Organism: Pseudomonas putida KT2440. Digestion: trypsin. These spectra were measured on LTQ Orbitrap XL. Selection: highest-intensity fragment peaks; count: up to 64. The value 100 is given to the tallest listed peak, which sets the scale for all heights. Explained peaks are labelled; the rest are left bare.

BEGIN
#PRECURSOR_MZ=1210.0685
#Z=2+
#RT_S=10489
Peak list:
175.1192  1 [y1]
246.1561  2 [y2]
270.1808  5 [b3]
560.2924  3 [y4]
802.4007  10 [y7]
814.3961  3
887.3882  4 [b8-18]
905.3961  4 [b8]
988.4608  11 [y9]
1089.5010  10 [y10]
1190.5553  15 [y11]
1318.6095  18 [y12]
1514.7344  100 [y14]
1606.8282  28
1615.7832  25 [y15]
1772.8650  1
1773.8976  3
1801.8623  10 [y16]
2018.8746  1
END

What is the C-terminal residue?
Arginine, written R.

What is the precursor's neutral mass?
With 1.00728 as the proton mass, (m/z − 1.00728) × 2 = 2418.122 Da.

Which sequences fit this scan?
1. VIGMGC[Carbamidomethyl]WTPVQTTGEGGQWQAR (0.99)